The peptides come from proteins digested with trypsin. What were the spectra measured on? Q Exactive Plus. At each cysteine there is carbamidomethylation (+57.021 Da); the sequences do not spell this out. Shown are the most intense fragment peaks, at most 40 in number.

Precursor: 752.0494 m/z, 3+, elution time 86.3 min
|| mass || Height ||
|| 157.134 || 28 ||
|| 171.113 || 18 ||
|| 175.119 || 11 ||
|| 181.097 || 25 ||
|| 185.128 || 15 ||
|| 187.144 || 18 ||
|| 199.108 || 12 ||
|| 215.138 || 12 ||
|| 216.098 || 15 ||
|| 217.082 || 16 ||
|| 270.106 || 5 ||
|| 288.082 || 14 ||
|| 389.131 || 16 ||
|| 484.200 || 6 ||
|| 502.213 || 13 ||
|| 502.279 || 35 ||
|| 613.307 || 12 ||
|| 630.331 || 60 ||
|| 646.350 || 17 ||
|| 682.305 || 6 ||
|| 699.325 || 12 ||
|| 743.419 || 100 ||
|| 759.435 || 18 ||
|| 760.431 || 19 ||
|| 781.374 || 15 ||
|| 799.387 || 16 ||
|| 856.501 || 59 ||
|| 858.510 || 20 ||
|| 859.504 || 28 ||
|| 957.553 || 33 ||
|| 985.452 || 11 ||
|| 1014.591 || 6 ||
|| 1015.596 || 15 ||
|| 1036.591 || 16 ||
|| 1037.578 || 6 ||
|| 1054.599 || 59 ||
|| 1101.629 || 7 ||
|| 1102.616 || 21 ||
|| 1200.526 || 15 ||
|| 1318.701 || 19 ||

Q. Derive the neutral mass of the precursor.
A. M = (m/z − 1.00728) × 3 = 2253.126 Da.

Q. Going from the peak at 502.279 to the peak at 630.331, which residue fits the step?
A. Peak-to-peak difference 128.052; matches glutamine (Q), residue mass 128.059.

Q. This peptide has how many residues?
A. Length: 21 residues.

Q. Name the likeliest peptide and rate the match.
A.
* LTDGDPTVGETNPTIIQNNVR | 0.99

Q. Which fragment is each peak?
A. 743.419 (y6+), 630.331 (y5+), 856.501 (y7+), 1054.599 (y9+), 502.279 (y4+), 957.553 (y8+), 181.097 (int. PT-H2O), 171.113 (int. PT-CO), 187.144 (a2+), 1036.591 (y9-H2O+), 799.387 (b8+), 389.131 (int. TDGD), 217.082 (int. TD), 1200.526 (b12+), 781.374 (b8-H2O+), 216.098 (int. TN), 288.082 (int. DGD), 502.213 (b5+), 215.138 (b2+), 199.108 (int. PT), 613.307 (y5-NH3+), 175.119 (y1+), 985.452 (b10+), 682.305 (b7-H2O+), 484.200 (b5-H2O+), 1037.578 (y9-NH3+)

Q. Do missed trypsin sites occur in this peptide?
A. None present.

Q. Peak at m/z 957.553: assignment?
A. The m/z 957.553 peak is y8+, meaning the last 8 residues (TIIQNNVR), charge 1+.

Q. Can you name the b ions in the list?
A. b2, b5, b8, b10 and b12.